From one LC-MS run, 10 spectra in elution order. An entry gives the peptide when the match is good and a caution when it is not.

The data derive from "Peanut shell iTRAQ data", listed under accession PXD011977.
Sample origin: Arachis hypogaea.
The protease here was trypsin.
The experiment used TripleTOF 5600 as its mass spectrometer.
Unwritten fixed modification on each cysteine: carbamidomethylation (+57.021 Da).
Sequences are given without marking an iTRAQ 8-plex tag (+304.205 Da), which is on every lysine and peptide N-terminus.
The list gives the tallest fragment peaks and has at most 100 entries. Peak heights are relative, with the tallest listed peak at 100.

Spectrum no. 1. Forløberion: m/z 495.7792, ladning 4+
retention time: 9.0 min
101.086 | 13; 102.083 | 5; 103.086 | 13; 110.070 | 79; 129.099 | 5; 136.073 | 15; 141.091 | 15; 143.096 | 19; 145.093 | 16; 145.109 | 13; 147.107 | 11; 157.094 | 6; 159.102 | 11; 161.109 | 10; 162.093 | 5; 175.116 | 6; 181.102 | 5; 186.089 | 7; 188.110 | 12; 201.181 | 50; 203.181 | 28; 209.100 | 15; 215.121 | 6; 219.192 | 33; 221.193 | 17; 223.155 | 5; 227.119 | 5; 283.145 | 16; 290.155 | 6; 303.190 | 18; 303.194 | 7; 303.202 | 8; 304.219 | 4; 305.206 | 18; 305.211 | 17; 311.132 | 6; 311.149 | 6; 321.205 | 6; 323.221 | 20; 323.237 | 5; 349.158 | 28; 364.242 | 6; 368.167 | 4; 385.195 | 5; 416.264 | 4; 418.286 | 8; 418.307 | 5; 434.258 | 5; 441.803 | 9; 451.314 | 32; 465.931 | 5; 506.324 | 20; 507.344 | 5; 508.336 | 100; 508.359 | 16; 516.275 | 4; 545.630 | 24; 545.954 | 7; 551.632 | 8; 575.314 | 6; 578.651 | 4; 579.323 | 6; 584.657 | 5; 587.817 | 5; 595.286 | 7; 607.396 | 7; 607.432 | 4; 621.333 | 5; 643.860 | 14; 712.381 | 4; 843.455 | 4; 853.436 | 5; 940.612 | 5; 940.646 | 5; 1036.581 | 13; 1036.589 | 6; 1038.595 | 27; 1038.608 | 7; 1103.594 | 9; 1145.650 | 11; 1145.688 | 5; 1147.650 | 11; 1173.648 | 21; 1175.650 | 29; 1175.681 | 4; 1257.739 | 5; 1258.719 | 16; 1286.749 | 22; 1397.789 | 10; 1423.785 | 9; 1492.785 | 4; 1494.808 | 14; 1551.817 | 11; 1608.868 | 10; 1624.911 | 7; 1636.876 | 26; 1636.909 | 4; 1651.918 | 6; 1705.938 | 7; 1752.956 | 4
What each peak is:
110.070,Imm-H
136.073,Imm-Y
305.211,tag ion
434.258,b1
451.314,y1
508.336,y2
516.275,y10(3+)
607.396,y3
643.860,y8(2+)
1036.581,y6
1173.648,y7
Rank 1: EPYLHHEYVGK 0.50

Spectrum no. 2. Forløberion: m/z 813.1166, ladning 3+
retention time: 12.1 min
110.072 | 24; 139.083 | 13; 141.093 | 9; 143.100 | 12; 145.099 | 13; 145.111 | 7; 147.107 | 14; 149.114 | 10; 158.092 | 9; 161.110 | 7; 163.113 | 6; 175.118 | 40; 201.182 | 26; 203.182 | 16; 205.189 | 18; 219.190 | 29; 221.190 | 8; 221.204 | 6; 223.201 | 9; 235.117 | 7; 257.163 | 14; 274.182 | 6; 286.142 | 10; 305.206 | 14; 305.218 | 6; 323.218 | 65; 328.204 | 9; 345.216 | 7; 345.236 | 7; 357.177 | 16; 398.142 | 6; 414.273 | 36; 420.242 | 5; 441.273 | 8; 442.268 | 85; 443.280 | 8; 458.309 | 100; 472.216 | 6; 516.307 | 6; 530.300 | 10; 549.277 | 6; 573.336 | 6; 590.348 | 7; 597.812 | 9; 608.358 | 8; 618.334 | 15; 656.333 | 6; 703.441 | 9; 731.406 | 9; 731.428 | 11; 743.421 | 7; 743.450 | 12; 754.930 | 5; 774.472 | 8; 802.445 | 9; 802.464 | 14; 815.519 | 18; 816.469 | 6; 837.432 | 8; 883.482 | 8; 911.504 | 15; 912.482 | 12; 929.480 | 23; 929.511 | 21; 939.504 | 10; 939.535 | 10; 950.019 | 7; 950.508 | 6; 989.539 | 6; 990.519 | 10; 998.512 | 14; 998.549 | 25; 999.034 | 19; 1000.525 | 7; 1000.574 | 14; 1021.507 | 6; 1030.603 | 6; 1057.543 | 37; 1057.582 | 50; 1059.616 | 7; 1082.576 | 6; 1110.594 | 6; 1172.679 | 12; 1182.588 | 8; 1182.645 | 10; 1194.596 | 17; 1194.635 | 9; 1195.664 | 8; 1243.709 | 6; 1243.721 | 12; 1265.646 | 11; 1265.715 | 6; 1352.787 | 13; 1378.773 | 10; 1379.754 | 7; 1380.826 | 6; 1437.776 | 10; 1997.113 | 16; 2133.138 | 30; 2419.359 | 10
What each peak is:
158.092,y1-17
175.118,y1
420.242,b1
549.277,b2
597.812,y8(2+)
743.421,b4-18
1000.574,y16-18(2+)
1059.616,b7
1172.679,b8
1194.635,y8
1243.721,b9
1378.773,y10
Rank 1: DEVLLNALAEEASKGNR 0.30

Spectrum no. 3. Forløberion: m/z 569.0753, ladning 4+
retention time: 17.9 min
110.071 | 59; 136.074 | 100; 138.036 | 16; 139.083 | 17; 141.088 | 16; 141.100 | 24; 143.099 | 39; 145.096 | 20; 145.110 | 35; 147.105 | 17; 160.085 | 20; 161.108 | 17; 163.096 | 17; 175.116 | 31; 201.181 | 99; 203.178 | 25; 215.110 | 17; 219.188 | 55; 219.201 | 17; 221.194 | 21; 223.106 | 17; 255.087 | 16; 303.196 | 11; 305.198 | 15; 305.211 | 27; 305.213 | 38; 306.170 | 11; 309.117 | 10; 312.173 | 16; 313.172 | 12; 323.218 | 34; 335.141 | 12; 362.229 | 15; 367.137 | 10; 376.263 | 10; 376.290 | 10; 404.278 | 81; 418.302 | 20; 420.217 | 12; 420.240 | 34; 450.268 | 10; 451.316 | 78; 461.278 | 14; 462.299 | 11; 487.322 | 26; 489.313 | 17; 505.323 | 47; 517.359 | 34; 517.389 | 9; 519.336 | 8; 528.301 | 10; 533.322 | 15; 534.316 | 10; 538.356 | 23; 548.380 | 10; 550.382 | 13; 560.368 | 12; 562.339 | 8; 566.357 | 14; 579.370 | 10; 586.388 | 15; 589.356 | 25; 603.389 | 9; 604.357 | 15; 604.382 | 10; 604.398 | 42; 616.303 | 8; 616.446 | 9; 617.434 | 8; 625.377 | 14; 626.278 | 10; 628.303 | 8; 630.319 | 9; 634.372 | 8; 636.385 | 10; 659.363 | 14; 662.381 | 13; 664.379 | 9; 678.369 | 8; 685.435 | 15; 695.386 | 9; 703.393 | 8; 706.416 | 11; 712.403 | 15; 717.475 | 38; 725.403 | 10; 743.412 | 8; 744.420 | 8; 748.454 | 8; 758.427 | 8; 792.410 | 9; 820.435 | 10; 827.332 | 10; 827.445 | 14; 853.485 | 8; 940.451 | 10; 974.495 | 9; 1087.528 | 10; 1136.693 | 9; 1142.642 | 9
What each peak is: none made
Rank 1: no confident match

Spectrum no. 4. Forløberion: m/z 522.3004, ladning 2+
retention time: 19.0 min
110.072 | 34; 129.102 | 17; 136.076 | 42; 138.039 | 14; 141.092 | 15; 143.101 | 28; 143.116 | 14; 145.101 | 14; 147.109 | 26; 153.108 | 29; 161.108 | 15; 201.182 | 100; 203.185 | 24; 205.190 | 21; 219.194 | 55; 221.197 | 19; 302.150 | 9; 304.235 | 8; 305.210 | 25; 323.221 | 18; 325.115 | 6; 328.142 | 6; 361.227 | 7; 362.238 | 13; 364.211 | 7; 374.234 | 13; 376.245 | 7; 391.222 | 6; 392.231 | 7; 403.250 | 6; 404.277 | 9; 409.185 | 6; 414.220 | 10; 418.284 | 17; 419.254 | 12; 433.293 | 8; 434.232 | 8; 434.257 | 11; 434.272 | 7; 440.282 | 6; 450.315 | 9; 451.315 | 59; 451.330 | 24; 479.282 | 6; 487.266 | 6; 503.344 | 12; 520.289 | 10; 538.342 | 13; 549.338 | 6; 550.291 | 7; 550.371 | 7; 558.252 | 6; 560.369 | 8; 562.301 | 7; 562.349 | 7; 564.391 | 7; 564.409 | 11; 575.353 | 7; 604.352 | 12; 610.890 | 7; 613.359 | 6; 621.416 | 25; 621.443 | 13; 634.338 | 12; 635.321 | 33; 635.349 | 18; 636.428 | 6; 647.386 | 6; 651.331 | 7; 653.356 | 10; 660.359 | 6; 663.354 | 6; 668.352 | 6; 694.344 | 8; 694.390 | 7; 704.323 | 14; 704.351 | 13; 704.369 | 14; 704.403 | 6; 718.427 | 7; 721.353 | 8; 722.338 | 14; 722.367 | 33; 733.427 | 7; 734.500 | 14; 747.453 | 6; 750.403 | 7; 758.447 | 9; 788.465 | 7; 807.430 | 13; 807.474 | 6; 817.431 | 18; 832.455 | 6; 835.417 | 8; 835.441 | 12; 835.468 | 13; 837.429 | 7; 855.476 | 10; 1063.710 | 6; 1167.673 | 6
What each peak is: none made
Rank 1: unassigned

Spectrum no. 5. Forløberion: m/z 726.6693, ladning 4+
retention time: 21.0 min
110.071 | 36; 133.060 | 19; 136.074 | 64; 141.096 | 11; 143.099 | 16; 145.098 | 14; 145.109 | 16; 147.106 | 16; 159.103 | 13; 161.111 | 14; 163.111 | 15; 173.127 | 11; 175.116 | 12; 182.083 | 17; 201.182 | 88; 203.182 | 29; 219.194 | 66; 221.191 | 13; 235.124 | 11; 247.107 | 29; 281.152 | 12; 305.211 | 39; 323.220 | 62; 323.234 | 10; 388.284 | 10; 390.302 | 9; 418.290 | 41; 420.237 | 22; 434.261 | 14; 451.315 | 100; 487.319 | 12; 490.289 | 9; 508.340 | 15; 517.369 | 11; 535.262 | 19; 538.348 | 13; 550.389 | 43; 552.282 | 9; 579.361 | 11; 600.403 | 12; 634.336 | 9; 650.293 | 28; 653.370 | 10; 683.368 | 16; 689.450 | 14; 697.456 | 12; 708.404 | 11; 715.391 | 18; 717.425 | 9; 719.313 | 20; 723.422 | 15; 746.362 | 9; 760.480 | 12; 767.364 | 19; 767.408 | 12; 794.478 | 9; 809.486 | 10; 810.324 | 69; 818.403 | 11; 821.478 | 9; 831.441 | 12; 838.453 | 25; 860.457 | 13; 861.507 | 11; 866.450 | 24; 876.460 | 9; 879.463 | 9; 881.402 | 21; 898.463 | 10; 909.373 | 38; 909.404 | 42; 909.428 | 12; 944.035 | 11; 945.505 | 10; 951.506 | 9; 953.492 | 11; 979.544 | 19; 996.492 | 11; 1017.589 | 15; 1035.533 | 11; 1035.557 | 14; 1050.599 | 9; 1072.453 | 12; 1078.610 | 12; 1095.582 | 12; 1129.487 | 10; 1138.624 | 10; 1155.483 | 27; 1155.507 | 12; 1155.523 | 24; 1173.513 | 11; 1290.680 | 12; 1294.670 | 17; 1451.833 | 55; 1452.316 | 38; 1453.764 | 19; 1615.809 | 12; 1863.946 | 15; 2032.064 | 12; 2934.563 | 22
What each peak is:
136.074,Imm-Y
305.211,tag ion
390.302,a1
418.290,b1
451.315,y1
538.348,y2
653.370,y3
809.486,y4
831.441,y12(2+)
Rank 1: LRLDLLITESTYGTTIRDSK 0.35

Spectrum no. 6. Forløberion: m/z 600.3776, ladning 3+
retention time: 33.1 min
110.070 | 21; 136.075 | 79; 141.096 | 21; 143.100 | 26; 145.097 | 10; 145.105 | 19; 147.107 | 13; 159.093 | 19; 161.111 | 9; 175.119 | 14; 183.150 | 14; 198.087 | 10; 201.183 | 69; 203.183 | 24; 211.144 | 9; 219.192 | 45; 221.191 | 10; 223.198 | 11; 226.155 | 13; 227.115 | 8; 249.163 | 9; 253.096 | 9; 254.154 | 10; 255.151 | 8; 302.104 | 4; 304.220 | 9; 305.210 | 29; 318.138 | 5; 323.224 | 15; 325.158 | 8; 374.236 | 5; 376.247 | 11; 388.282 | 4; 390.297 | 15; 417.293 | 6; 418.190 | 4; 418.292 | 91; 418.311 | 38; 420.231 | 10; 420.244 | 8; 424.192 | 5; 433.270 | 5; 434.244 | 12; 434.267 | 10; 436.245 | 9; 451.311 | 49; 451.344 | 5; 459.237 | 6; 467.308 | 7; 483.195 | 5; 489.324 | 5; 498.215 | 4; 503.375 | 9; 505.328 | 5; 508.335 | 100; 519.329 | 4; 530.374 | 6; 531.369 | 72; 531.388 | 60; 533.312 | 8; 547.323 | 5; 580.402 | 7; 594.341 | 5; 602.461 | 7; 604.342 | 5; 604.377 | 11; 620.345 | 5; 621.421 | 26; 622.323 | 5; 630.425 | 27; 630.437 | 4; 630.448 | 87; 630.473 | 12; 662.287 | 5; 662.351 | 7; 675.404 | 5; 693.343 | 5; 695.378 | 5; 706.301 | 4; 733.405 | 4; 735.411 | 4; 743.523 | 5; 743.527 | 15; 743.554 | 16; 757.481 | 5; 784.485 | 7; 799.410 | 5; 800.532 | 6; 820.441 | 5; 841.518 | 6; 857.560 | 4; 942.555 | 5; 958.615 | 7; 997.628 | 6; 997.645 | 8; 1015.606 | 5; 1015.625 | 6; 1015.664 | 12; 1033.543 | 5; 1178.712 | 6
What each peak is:
136.075,Imm-Y
305.210,tag ion
390.297,a1
418.292,b1
451.311,y1
508.335,y2
531.388,b2
602.461,a3
621.421,y3
630.448,b3
743.527,b4
784.485,y4
841.518,y5
857.560,b6
942.555,y6
958.615,b7
997.628,b8-18
1015.664,b8
1178.712,b9
Rank 1: ILVIGGTGYIGK 0.99

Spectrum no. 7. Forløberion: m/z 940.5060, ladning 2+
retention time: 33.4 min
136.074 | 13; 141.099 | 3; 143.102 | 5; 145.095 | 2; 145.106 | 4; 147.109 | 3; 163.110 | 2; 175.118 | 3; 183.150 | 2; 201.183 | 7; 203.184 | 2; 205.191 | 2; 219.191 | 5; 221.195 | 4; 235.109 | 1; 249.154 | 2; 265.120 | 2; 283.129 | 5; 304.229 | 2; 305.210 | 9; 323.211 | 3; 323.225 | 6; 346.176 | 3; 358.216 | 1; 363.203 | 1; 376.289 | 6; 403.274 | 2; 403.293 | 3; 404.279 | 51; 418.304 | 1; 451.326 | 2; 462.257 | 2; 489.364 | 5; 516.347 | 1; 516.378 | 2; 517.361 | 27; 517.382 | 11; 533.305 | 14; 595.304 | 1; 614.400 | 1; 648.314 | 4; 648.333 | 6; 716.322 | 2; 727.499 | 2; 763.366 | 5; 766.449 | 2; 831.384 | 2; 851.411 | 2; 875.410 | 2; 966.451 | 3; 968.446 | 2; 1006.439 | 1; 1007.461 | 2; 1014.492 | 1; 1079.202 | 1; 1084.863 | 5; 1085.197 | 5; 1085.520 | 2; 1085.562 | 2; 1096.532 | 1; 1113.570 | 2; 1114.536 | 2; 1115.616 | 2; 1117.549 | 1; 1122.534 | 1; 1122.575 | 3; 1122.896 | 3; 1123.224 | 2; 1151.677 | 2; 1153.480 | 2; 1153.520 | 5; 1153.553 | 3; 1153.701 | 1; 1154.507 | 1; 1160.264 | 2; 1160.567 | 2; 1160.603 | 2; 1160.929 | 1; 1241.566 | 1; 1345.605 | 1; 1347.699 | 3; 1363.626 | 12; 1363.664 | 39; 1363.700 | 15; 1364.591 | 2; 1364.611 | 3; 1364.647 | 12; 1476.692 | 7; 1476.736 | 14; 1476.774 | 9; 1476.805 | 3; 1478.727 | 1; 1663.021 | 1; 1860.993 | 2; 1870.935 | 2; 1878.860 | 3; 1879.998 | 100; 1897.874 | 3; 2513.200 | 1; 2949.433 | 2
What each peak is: none made
Rank 1: unassigned

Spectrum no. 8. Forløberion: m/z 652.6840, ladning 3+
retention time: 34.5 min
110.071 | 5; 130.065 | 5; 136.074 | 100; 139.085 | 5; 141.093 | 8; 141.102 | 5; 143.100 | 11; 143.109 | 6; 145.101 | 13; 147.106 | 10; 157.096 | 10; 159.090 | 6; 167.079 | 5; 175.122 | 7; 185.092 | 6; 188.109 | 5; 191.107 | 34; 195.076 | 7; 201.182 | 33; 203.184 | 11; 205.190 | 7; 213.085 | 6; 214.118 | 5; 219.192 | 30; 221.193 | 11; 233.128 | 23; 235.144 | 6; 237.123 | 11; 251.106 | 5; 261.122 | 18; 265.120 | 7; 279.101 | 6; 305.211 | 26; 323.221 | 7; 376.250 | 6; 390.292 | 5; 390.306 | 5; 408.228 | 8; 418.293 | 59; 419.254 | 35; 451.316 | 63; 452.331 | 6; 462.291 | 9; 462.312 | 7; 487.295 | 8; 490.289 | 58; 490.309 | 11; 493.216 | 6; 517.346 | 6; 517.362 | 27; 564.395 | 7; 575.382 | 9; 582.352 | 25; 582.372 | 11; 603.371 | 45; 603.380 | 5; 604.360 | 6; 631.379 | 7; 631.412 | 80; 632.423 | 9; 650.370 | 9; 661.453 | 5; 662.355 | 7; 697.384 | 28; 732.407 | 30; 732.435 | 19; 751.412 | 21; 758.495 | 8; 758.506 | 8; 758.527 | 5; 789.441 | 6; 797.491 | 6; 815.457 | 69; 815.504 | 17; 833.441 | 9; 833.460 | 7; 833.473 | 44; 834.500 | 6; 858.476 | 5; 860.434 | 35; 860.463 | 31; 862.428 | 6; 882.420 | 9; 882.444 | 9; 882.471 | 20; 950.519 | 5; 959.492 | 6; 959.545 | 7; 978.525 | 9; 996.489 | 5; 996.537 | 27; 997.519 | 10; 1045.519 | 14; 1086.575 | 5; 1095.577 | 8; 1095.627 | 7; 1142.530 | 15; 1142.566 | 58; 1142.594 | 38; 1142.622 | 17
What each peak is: none made
Rank 1: unidentified

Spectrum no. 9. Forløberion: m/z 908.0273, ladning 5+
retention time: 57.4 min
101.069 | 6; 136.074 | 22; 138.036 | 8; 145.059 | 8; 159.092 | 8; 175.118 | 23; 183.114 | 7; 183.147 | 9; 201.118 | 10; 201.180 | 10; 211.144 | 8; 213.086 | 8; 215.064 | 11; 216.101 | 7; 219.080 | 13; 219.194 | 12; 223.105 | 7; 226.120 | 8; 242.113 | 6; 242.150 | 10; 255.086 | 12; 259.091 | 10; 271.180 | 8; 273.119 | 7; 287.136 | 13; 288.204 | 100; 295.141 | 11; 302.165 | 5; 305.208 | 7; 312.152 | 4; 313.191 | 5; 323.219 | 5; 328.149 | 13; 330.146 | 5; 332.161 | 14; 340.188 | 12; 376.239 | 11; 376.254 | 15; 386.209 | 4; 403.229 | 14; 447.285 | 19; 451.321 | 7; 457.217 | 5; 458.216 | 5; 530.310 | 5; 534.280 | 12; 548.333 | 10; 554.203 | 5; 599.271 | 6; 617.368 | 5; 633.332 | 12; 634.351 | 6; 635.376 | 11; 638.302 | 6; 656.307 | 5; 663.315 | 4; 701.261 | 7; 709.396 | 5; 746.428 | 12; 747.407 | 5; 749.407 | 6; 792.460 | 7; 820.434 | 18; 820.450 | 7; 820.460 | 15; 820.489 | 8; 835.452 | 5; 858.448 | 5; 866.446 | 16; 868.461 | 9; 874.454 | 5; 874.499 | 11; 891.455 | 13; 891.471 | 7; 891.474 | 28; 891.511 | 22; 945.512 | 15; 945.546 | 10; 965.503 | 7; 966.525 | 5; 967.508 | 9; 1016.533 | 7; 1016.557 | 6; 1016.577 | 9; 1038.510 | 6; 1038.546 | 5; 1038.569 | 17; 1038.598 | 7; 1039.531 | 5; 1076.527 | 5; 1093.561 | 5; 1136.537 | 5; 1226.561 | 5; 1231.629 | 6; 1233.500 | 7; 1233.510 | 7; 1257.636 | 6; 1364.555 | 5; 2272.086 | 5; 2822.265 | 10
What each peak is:
159.092,Imm-W
175.118,y1
271.180,y2-17
273.119,internal SGQ
287.136,internal SQA
288.204,y2
340.188,internal PLE
376.254,b1
386.209,y3-17
403.229,y3
447.285,b2
534.280,y4
548.333,b3
554.203,internal DHWD
617.368,b4-18
633.332,y5
635.376,b4
746.428,y6
820.450,b6
874.454,b7-17
874.499,y7
891.474,b7
1038.546,b8
Rank 1: AATSGQAFPQCVFDHWDM(ox)M(ox)SSDPLESGSQASQLVMDIR 0.85

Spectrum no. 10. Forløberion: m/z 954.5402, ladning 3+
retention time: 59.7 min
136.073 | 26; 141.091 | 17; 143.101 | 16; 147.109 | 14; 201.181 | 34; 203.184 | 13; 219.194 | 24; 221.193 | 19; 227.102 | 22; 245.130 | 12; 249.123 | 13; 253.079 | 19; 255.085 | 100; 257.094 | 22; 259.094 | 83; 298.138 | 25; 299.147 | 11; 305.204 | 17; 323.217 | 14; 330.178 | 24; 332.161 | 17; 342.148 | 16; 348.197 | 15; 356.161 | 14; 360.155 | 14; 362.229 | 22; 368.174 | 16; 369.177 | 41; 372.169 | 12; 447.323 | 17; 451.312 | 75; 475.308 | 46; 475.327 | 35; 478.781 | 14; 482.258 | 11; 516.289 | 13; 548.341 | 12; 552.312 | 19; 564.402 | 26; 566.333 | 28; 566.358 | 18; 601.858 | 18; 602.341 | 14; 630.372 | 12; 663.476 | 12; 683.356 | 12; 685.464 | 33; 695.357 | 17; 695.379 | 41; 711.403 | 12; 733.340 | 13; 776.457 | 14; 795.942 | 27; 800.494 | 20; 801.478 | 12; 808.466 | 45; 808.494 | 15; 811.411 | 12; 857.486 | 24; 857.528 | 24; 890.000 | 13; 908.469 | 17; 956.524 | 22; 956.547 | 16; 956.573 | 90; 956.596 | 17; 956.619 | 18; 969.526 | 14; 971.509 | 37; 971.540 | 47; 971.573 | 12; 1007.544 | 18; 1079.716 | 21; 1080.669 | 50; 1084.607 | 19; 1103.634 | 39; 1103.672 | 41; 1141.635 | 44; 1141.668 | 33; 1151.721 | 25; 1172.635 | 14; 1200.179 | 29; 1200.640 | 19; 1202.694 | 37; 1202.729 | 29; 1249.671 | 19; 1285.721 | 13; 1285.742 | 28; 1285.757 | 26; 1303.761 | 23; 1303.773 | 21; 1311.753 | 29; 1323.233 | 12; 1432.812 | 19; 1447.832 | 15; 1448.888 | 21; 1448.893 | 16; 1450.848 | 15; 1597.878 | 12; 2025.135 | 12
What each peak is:
136.073,Imm-Y
348.197,y3(2+)
362.229,b1
447.323,a2
451.312,y1
475.327,b2
548.341,y2-18
685.464,b4
695.379,y3
808.466,y4
971.540,y5
1084.607,y6
1141.635,y7
1285.742,b10-17
1311.753,y9
1432.812,b11-17
Rank 1: GLPINGVFVTFTGLGLYLEDK 0.95